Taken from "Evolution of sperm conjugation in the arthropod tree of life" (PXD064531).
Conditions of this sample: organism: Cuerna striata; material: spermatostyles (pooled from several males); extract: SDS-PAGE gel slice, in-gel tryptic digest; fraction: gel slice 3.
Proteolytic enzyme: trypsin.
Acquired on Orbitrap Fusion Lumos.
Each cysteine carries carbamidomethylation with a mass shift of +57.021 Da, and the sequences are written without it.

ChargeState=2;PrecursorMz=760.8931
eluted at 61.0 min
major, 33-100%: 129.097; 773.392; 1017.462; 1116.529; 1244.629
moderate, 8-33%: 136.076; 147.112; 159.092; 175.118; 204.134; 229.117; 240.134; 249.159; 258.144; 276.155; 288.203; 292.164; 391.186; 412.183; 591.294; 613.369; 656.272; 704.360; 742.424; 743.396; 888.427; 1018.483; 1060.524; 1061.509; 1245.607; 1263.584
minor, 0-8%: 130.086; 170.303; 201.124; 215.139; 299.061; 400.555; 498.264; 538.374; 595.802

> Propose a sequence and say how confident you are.
IYKVEDCPELVR
Reliability: very strong

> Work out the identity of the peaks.
| m/z | ion |
|---|---|
| 136.076 | Imm-Y |
| 175.118 | y1 |
| 201.124 | VE-CO internal |
| 229.117 | VE internal |
| 249.159 | a2 |
| 292.164 | YK internal |
| 613.369 | y5 |
| 704.360 | y11^2+ |
| 773.392 | y6 |
| 888.427 | y7 |
| 1017.462 | y8 |
| 1116.529 | y9 |
| 1244.629 | y10 |

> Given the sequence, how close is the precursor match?
Taking 760.8925 as the calculated m/z, the error equals +0.8 ppm.

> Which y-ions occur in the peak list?
y1, y5, y6, y7, y8, y9, y10 and y11.

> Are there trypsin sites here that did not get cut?
The number of missed sites is 1: after K3.